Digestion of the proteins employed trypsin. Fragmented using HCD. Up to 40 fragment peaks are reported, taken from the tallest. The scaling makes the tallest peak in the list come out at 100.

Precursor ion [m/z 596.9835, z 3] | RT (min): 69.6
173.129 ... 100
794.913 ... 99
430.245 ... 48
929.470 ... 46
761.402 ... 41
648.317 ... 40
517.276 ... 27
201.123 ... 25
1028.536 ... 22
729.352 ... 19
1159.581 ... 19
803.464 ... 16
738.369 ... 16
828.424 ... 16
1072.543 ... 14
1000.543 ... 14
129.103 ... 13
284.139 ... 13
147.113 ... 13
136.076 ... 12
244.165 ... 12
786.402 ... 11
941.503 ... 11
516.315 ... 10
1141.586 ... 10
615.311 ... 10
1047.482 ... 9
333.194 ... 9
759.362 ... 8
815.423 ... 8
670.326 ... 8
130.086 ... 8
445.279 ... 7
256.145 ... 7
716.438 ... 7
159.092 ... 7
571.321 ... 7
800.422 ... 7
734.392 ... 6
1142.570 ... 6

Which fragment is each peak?
147.113  y1 +K
333.194  y2 +W
430.245  y3 +P
517.276  y4 +S
648.317  y5 +M
761.402  y6 +L
738.369  y12²⁺
794.913  y13²⁺ +L
201.123  b2 +SI
815.423  b7
929.470  b8 +N
1028.536  b9 +V
571.321  b10²⁺ +L
129.103  y1-H2O
130.086  y1-NH3
786.402  y13-NH3²⁺
173.129  a2
1000.543  a9
256.145  internal PW-CO
284.139  internal PW
159.092  imm W

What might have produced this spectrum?
1. SILERSENVLMSPWK: 0.99

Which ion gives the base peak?
The identity of the m/z 173.129 peak is a2: the first 2 residues (SI), charge 1+, minus CO.

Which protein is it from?
Protein TASOR 2 (TASOR2, Q5VWN6), residues 8 to 22.

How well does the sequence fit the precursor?
The calculated value is m/z 596.9819, and the resulting error is +2.6 ppm.

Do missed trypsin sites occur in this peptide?
1 altogether: after R5.